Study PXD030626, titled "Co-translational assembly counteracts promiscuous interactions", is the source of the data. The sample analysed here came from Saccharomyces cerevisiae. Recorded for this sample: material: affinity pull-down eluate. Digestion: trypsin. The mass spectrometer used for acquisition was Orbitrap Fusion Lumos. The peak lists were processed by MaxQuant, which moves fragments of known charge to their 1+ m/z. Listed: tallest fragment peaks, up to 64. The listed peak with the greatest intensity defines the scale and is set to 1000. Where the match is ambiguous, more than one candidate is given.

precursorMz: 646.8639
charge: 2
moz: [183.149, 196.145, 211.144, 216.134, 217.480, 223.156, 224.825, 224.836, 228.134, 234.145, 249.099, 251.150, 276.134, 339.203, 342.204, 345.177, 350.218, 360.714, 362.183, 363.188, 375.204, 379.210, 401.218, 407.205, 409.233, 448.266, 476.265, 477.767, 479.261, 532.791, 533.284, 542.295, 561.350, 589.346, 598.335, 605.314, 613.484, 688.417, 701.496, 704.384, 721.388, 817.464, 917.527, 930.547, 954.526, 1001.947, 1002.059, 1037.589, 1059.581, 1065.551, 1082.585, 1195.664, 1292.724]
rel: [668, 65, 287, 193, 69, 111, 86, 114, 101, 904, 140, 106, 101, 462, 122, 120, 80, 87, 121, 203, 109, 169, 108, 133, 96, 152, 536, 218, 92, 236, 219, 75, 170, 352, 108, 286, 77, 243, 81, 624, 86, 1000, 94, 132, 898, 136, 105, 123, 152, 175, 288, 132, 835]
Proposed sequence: PLQHIVELESK (0.99)
Modifications: none
Chemical formula: C58H97N15O18
Explained intensity: 84%
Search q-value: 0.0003
Protein match: Acetyl-CoA carboxylase (ACC1, Q00955)
Protein's organism: Saccharomyces cerevisiae
Measured neutral mass: 1291.713 Da
Peak annotations: 234.145: y2+, 363.188: y3+, 605.314: y5+, 704.384: y6+, 954.526: y8+, 477.767: y8++, 1082.585: y9+, 1195.664: y10+, 598.335: y10++, 211.144: b2+, 339.203: b3+, 476.265: b4+, 589.346: b5+, 688.417: b6+, 817.464: b7+, 409.233: b7++, 930.547: b8+, 1059.581: b9+, 216.134: y2-H2O+, 345.177: y3-H2O+, 1065.551: y9-NH3+, 532.791: y9-H2O++, 533.284: y9-NH3++, 183.149: a2+, 448.266: a4+, 561.350: a5+, 1292.724: parent+, 223.156: internal HI-CO, 251.150: internal HI, 342.204: internal IVE, 350.218: internal HIV, 379.210: internal LQH, 479.261: internal HIVE